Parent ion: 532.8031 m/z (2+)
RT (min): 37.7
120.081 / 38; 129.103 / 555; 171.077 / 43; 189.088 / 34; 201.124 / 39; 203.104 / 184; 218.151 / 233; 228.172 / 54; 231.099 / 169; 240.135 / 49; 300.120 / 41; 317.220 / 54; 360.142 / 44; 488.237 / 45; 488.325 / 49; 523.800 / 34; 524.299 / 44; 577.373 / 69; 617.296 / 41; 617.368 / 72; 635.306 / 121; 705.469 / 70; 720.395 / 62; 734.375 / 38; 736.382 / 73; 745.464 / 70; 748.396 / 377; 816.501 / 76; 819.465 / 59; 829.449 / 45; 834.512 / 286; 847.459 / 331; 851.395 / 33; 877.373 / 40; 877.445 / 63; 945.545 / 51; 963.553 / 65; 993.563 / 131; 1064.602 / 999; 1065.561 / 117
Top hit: TEEKFIVKA 99%
Elemental formula: C49H81N11O15 | Theoretical neutral mass: 1063.5914 Da | Cleavages seen: 7 of 8 | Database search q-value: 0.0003 | Source protein: 26S proteasome regulatory subunit 10B (PSMC6, P62333) | Organism: Homo sapiens | Measured neutral mass: 1063.592 Da | Residues whose order the peaks leave open: K8-A9
Assigned peaks:
imm. F: 120.08
y2-NH3: 201.12
a2: 203.10
y2: 218.15
internal-VK: 228.17
b2: 231.10
y3: 317.22
b3: 360.14
b4: 488.24
internal-KFIV: 488.33
parent-H2O^2: 523.80
parent-H2O^2 13C: 524.30
y5: 577.37
b5-H2O: 617.30
b5: 635.31
y6: 705.47
a6: 720.40
b6: 748.40
y7-H2O: 816.50
a7: 819.47
b7-H2O: 829.45
y7: 834.51
b7: 847.46
y8-H2O: 945.55
y8: 963.55
parent: 1064.60

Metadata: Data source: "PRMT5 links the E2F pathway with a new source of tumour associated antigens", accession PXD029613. The analysed material came from Homo sapiens. Conditions of this sample: strain: HCT116; material: colon cancer cells. The peptides were measured without protease digestion. The spectra were recorded on Orbitrap Fusion Lumos.